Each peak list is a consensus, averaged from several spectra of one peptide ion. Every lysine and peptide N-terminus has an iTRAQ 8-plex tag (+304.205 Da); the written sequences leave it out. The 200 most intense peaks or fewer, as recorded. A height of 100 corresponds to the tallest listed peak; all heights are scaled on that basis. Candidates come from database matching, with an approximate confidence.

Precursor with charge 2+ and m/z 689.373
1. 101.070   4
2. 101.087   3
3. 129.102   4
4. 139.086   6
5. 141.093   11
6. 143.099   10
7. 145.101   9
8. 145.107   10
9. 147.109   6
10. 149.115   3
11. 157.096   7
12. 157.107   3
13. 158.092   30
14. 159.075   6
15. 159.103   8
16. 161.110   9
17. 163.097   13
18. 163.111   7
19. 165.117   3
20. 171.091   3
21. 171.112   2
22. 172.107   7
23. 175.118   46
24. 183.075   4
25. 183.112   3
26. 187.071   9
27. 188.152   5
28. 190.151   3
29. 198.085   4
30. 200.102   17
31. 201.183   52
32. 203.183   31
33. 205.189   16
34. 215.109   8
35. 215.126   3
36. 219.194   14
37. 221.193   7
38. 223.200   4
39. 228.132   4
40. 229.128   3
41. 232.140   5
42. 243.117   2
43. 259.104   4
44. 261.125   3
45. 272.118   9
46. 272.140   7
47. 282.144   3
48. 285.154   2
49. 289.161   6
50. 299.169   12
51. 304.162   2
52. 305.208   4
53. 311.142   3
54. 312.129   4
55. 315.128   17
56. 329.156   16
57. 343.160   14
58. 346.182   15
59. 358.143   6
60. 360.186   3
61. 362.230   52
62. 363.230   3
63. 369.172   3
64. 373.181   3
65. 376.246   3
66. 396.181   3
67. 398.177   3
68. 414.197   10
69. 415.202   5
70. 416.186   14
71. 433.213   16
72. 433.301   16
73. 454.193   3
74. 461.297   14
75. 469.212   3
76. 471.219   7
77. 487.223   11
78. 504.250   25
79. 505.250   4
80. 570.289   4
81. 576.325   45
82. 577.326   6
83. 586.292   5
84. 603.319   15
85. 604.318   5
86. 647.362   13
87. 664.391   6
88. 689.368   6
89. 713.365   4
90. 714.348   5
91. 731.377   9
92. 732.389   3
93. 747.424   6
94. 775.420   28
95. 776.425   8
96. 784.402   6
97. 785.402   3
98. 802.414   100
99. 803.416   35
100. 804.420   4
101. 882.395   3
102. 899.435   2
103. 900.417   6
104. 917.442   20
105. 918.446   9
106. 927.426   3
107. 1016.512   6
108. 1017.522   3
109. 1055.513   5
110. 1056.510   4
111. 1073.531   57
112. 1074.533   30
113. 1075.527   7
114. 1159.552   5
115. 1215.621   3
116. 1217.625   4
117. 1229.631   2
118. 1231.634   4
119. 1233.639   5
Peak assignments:
802.414,y9
362.230,b1
175.118,y1
576.325,b3
803.416,y9+i
158.092,y1-NH3
775.420,b5
504.250,y6
917.442,y10
200.102,int(AQ)
315.128,int(DAQ)
329.156,y4-NH3
433.213,y5
433.301,a2
346.182,y4
603.319,y7
416.186,y5-NH3
461.297,b2
647.362,b4
299.169,int(AQV)
487.223,y6-NH3
414.197,int(VDAQ)
918.446,y10+i
731.377,y8
187.071,int(DA)
776.425,b5+i
172.107,int(AQ-CO)
159.075,int(AS)
289.161,y3
577.326,b3+i
784.402,y9-H2O
1016.512,y11
689.368,precursor^2
747.424,a5
900.417,y10-NH3
232.140,y2
604.318,y7+i
415.202,int(VDAQ)+i
714.348,y8-NH3
586.292,y7-NH3
228.132,int(QV)
305.208,intact tag
259.104,int(SGGG)
804.420,y9+2i
505.250,y6+i
101.070,imm Q
713.365,y8-H2O
732.389,y8+i
157.107,y1-H2O
363.230,b1+i
1017.522,y11+i
785.402,y9-H2O+i
171.112,int(VA)
899.435,y10-H2O
Sequence: GVDAQVASGGGR, high, 99%
Monoisotopic mass: 1376.7315 Da | Bonds covered: 11 of 11 | Organism: Arabidopsis thaliana

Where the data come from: The biological material was derived from Arabidopsis thaliana. Fragmentation method: HCD.